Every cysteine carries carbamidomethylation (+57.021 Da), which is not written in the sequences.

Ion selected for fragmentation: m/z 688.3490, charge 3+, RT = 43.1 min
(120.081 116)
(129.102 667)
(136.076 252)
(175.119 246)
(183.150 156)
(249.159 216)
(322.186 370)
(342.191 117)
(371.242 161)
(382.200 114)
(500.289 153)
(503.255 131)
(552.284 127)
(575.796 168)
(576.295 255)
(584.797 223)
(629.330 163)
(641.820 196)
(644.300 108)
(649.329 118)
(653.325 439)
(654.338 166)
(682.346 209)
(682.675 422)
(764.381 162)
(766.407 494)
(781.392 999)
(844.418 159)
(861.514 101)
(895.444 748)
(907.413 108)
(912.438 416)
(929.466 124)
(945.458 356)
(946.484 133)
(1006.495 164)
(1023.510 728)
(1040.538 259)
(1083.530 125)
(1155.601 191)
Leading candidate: QGRPLNDMKQELTTEFR - 0.99
Formula: C87H143N27O29S
Precursor mass error: -0.7 ppm
Matched intensity: 68%
Cleavages seen: 10 of 16
Protein match: Interferon epsilon (IFNE, Q86WN2)
Location: 189-205
Protein's organism: Homo sapiens
Neutral mass: 2062.025 Da
Peaks accounted for:
(120.081 116) [imm F]
(129.102 667) [?]
(136.076 252) [?]
(175.119 246) [y(1)]
(183.150 156) [?]
(249.159 216) [?]
(322.186 370) [y(2)]
(342.191 117) [b(3)]
(371.242 161) [?]
(382.200 114) [b(7)-H2O^2]
(500.289 153) [?]
(503.255 131) [y(8)-H2O^2]
(552.284 127) [y(4)]
(575.796 168) [b(10)-H2O^2]
(576.295 255) [y(9)^2]
(584.797 223) [b(10)^2]
(629.330 163) [?]
(641.820 196) [y(10)^2]
(644.300 108) [?]
(649.329 118) [b(11)^2]
(653.325 439) [y(5)]
(654.338 166) [?]
(682.346 209) [precursor-H2O^3]
(682.675 422) [precursor-NH3^3]
(764.381 162) [b(7)-NH3]
(766.407 494) [y(6)]
(781.392 999) [b(7)]
(844.418 159) [?]
(861.514 101) [?]
(895.444 748) [y(7)]
(907.413 108) [?]
(912.438 416) [b(8)]
(929.466 124) [?]
(945.458 356) [?]
(946.484 133) [?]
(1006.495 164) [y(8)-NH3]
(1023.510 728) [y(8)]
(1040.538 259) [b(9)]
(1083.530 125) [?]
(1155.601 191) [?]

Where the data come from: The biological source of the sample is Homo sapiens. Protein digestion was performed with trypsin. Peptides were fragmented with HCD.